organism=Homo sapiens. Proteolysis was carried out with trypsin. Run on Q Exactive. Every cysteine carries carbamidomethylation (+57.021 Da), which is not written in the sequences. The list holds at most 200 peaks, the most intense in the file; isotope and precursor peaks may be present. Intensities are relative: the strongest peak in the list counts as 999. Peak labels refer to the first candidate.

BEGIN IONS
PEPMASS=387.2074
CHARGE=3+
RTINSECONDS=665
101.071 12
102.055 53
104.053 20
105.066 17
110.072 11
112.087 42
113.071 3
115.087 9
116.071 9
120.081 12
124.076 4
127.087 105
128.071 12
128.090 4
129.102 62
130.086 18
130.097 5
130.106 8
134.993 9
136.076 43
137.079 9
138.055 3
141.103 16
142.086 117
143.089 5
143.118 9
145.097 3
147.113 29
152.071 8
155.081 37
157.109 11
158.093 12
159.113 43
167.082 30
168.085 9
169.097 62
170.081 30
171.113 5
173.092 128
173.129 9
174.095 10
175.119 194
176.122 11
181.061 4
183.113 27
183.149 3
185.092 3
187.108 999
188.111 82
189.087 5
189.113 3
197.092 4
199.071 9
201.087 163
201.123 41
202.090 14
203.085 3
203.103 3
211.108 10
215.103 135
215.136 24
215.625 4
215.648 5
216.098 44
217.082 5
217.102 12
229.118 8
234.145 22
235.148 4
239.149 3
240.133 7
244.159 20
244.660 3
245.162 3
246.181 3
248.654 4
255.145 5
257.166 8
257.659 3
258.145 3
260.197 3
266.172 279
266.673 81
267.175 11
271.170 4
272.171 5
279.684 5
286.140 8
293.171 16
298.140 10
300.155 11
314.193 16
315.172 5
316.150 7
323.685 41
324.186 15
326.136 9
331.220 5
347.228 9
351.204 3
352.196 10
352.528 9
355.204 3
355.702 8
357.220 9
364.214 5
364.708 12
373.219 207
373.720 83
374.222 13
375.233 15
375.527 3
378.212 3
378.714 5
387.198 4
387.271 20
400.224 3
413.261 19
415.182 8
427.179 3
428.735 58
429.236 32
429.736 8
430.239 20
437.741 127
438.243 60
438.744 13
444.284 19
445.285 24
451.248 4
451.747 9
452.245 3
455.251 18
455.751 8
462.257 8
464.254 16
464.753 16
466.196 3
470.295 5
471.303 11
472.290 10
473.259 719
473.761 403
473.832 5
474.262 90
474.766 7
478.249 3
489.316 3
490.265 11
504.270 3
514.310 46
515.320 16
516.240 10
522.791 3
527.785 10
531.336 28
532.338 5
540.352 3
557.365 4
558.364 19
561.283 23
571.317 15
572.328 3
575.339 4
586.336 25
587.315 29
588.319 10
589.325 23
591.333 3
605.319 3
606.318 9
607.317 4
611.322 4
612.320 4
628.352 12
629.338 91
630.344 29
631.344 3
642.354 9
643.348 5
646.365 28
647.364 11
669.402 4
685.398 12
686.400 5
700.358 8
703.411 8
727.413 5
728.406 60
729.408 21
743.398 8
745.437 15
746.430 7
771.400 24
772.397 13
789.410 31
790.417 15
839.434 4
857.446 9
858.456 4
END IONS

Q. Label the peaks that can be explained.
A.
* 175.119 = y1 +R
* 331.220 = y2 +R
* 215.648 = y3^2 +V
* 531.336 = y4 +T
* 266.172 = y4^2
* 646.365 = y5 +D
* 323.685 = y5^2
* 745.437 = y6 +V
* 373.219 = y6^2
* 437.741 = y7^2 +E
* 473.259 = y8^2 +A
* 522.791 = y9^2 +V
* 215.103 = b2 +DV
* 286.140 = b3 +A
* 415.182 = b4 +E
* 157.109 = y1-18
* 158.093 = y1-17
* 314.193 = y2-17
* 413.261 = y3-17
* 514.310 = y4-17
* 257.166 = y4-18^2
* 257.659 = y4-17^2
* 628.352 = y5-18
* 629.338 = y5-17
* 315.172 = y5-17^2
* 728.406 = y6-17
* 364.214 = y6-18^2
* 364.708 = y6-17^2
* 857.446 = y7-17
* 428.735 = y7-18^2
* 464.254 = y8-18^2
* 197.092 = b2-18
* 187.108 = a2
* 258.145 = a3
* 143.118 = int VA-28
* 171.113 = int VA
* 173.092 = int AE-28
* 173.129 = int TV-28
* 183.113 = int TV-18
* 189.087 = int DT-28
* 199.071 = int DT-18
* 201.087 = int AE
* 201.123 = int TV
* 211.108 = int EV-18
* 217.082 = int DT
* 229.118 = int EV
* 298.140 = int VDT-18
* 300.155 = int VAE
* 316.150 = int VDT
* 102.055 = imm. E
* 112.087 = imm. R-17
* 174.095 = int AE-28 iso1
* 176.122 = y1 iso1
* 188.111 = a2 iso1
* 189.113 = a2 iso2
* 202.090 = int AE iso1
* 266.673 = y4^2 iso1
* 267.175 = y4^2 iso2
* 324.186 = y5^2 iso1
* 373.720 = y6^2 iso1
* 374.222 = y6^2 iso2
* 429.236 = y7-18^2 iso1
* 429.736 = y7-18^2 iso2
* 438.243 = y7^2 iso1
* 438.744 = y7^2 iso2
* 464.753 = y8-18^2 iso1
* 473.761 = y8^2 iso1
* 474.262 = y8^2 iso2
* 474.766 = y8^2 iso3
* 532.338 = y4 iso1
* 630.344 = y5-17 iso1
* 631.344 = y5-17 iso2
* 647.364 = y5 iso1
* 729.408 = y6-17 iso1
* 858.456 = y7-17 iso1

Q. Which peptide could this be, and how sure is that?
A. DVAEVDTVRR [near certain, 99%]

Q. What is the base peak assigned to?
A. At m/z 187.108: a2, corresponding to the first 2 residues (DV), charge 1+, minus CO.

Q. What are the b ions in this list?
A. b2, b3 and b4.